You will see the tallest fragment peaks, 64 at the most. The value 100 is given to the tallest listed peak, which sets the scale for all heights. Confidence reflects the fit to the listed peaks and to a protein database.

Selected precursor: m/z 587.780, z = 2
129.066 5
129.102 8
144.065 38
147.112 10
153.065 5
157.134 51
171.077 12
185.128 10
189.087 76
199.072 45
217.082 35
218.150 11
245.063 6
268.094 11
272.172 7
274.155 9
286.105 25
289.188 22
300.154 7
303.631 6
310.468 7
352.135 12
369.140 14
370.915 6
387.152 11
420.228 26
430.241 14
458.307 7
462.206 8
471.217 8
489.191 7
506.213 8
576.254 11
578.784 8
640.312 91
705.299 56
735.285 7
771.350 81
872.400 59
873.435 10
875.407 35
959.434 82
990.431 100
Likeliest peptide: ALDGIEC[+57.0215]SGPR [confident]
Theoretical neutral mass: 1173.5448 Da | Explained intensity: 27% | Bond coverage: 5 of 10 | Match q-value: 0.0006 | Source protein: TM2 domain-containing protein CG11103 (LOC113500057, A0A7E5W791) | Species: Trichoplusia ni | Measured neutral mass: 1173.545 Da
Matched peaks:
  157.134 a2
  185.128 b2
  272.172 y2
  300.154 b3
  576.254 y5
  578.784 precursor-H2O++
  705.299 y6
  875.407 y8
  990.431 y9

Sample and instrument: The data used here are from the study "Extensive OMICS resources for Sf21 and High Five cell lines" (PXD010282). Organisms in this study: Spodoptera frugiperda and Trichoplusia ni. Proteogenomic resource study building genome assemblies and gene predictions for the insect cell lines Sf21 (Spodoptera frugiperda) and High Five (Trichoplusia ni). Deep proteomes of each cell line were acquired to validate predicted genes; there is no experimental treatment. Conditions of this sample: strain: High Five; material: cells; extract: tryptic peptides, high pH reversed-phase prefractionated; method: MaxQuant Andromeda peak list, HCD FTMS. The protease here was trypsin. Fragment m/z values are singly charged equivalents where a charge could be assigned, and as recorded otherwise.